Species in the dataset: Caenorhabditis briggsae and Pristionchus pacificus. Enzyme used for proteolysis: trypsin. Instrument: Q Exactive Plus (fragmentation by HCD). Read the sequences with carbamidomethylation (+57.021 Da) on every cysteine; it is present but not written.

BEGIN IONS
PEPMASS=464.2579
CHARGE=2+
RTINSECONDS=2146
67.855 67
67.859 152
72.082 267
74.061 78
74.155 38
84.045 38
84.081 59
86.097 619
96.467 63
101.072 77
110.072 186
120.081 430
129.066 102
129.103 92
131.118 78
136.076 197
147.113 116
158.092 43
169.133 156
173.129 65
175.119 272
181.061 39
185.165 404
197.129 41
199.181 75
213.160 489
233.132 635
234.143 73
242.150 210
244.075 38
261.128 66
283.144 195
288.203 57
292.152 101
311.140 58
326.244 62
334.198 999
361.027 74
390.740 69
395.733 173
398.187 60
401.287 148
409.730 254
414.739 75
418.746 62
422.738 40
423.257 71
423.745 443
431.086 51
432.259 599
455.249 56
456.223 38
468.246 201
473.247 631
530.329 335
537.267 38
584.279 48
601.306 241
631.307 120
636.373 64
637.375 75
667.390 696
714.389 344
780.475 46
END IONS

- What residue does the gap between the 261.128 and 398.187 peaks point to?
  The gap comes to 137.059. The residue that fits is histidine (H), residue mass 137.059.

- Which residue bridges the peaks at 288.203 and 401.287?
  The difference is 113.084, which corresponds to leucine or isoleucine (L/I), residue mass 113.084.

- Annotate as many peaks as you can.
  175.119 -> y1, 288.203 -> y2, 401.287 -> y3, 530.329 -> y4, 667.390 -> y5, 334.198 -> y5(2+), 780.475 -> y6, 390.740 -> y6(2+), 261.128 -> b2, 398.187 -> b3, 158.092 -> y1-17, 197.129 -> b2-64, 233.132 -> a2, 432.259 -> precursor-64(2+), 455.249 -> precursor-18(2+), 84.045 -> E-18 immonium, 86.097 -> L/I immonium, 110.072 -> H immonium

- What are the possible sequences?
  M[Oxidation]IHELLR - 0.99
Further peaks fit a co-eluting peptide: VLIQPSNR [z=2] - 213.160 -> b2, 326.244 -> b3, 473.247 -> y4, 601.306 -> y5, 714.389 -> y6